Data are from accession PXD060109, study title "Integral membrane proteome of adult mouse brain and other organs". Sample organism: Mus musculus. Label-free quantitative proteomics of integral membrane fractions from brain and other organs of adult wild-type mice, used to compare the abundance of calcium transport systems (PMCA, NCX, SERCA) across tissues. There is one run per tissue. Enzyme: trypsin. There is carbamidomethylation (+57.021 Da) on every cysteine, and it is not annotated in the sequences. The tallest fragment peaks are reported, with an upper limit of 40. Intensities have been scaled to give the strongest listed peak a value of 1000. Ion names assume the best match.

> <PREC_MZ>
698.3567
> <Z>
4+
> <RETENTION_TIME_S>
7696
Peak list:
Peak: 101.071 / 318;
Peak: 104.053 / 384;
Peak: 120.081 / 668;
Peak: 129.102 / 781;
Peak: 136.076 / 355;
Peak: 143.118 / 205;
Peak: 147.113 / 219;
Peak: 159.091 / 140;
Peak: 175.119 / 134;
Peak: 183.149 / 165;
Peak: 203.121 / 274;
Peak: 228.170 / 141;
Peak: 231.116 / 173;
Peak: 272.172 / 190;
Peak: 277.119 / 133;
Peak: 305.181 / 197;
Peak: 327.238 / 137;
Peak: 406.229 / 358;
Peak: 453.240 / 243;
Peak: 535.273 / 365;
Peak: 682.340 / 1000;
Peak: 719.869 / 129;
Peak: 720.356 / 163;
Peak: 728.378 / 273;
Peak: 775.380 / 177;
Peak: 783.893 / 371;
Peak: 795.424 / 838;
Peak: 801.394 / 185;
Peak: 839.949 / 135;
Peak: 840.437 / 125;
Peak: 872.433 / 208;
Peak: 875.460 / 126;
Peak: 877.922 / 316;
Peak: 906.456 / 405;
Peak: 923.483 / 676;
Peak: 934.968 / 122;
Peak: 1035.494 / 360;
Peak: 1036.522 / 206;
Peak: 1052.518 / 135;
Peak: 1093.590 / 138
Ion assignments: y1 (147.113) | y3 (305.181) | y4 (406.229) | y5 (535.273) | y6 (682.340) | y7 (795.424) | y8 (923.483) | y10 (1093.590) | b2 (228.170) | b3 (327.238) | b7 (801.394) | b8 (872.433) | b9 (1035.494) | b13^2+ (719.869) | b14^2+ (783.893) | b16^2+ (877.922) | y1-H2O (129.102) | y8-NH3 (906.456) | y8-H2O^2+ (453.240) | b14-NH3^2+ (775.380) | int(FE) (277.119) | Q immonium (101.071) | M immonium (104.053) | F immonium (120.081) | Y immonium (136.076)
Assignment: KVVETEDAYKFAGQMGIQLFETSAK
Match confidence: almost certain
Error: +1.1 ppm; Matched intensity: 78%; Cleavages seen: 16 of 24; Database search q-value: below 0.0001; Source protein: Ras-related protein Rab-35 (Rab35, Q6PHN9); Neutral mass: 2789.398 Da